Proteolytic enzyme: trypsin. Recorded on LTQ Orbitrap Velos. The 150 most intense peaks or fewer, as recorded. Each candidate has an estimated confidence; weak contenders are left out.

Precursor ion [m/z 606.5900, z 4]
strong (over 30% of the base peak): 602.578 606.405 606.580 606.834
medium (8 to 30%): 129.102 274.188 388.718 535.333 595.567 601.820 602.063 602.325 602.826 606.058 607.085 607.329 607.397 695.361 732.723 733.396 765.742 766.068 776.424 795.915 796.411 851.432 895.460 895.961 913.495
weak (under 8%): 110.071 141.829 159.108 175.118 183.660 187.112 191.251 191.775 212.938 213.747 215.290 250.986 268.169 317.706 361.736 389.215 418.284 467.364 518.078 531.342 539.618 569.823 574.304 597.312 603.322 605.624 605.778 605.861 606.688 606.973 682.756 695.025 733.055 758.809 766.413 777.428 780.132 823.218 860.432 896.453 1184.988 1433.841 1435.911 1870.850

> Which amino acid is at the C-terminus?
R = arginine.

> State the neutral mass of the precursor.
2422.331 Da, found by subtracting 1.00728 from the m/z and multiplying the difference by 4.

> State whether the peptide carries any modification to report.
None.

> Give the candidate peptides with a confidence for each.
1. KVIGHVAQGSLEYKHPYLEVR, probability 90%

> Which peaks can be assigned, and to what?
{"110.071": "immonium H", "175.118": "y1", "268.169": "b5++", "274.188": "y2", "317.706": "b6++", "388.718": "y6++", "535.333": "b5", "597.312": "y15+++", "601.820": "b12-NH3++", "602.325": "parent-NH3++++", "602.578": "parent-NH3++++ 13C", "602.826": "y9++", "603.322": "y9++ 13C", "606.580": "parent++++", "606.834": "parent++++ 13C", "607.085": "parent++++ 13C2", "695.025": "y18+++", "695.361": "y18+++ 13C", "732.723": "y19+++", "733.055": "y19+++ 13C", "733.396": "y19+++ 13C2", "765.742": "y20+++", "776.424": "y6", "777.428": "y6 13C", "795.915": "y13++", "796.411": "y13++ 13C", "851.432": "y14-NH3++", "895.460": "y15++", "895.961": "y15++ 13C", "913.495": "y7"}

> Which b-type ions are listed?
b5 and b6.

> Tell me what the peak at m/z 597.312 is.
The peak at m/z 597.312 is assigned to y15+++, which represents the last 15 residues (AQGSLEYKHPYLEVR), charge 3+.